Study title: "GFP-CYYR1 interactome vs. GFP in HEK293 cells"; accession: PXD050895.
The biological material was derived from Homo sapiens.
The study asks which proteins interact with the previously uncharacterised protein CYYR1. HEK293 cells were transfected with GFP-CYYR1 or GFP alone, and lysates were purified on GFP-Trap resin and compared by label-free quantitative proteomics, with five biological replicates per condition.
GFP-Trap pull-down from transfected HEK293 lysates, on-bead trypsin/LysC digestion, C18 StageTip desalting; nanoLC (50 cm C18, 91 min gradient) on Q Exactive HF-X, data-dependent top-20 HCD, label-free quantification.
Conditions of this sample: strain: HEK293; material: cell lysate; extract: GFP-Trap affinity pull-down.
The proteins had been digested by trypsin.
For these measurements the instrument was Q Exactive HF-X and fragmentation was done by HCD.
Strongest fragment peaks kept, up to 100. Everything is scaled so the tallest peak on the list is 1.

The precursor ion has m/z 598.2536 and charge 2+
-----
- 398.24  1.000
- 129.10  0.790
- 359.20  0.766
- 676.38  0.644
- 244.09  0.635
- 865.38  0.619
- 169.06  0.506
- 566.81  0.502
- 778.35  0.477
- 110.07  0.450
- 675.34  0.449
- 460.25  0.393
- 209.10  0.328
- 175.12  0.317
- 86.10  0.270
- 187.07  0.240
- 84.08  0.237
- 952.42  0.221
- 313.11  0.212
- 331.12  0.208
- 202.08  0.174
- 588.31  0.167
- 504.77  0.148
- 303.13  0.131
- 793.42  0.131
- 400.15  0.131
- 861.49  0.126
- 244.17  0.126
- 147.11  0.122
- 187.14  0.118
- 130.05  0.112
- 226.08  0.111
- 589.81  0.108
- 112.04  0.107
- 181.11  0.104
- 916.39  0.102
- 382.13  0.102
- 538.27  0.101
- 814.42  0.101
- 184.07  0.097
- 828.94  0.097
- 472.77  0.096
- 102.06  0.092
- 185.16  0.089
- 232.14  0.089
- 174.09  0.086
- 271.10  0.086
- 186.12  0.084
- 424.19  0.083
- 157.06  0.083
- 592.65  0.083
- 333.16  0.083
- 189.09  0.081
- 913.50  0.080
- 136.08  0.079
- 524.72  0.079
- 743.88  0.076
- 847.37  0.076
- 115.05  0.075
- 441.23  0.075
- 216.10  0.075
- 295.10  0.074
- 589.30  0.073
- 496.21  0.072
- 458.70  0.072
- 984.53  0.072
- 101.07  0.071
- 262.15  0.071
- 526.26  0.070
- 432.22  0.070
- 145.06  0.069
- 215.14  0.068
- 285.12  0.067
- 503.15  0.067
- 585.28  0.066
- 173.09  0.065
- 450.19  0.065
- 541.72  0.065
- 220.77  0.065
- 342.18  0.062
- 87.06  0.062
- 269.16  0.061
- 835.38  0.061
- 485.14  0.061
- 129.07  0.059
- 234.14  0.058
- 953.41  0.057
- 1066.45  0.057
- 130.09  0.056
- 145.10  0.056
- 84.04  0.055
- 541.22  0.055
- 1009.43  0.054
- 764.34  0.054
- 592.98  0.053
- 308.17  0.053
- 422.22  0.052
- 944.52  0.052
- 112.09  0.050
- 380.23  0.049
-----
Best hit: [Acetyl]-SGGSSCSQTPSR
ID confidence: confident
Other contenders: none in contention
Precursor error: -0.7 ppm; Matched intensity: 45%; Protein match: Eukaryotic translation initiation factor 4E-binding protein 1 (EIF4EBP1, Q13541); Location: 2-13; Protein's organism: Homo sapiens; Neutral mass: 1194.493 Da; Residues whose order the peaks leave open: none
Labelled peaks: 84.04 imm(Q-NH3); 87.06 GG-CO internal; 101.07 imm(Q); 102.06 a1; 112.09 imm(R-NH3); 115.05 GG internal; 130.05 b1; 145.06 GS internal; 169.06 b2-H2O; 175.12 y1; 184.07 GGS-H2O internal; 187.07 b2; 202.08 GGS internal; 216.10 a3; 226.08 b3-H2O; 244.09 b3; 262.15 y2; 303.13 a4; 313.11 b4-H2O; 331.12 b4; 342.18 y3-NH3; 359.20 y3; 400.15 b5-H2O; 424.19 y8-H2O^2; 460.25 y4; 496.21 y10-H2O^2; 503.15 b6-H2O; 524.72 y11-H2O^2; 588.31 y5; 675.34 y6; 778.35 y7; 847.37 y8-H2O; 865.38 y8; 952.42 y9; 1009.43 y10; 1066.45 y11
Probable second peptide in the scan: HAVSEGTKAVTKYTSSK (3+, m/z 598.65): 147.11 y1; 209.10 b2; 234.14 y2; 422.22 y4; 585.28 y5; 814.42 y7; 913.50 y8; 984.53 y9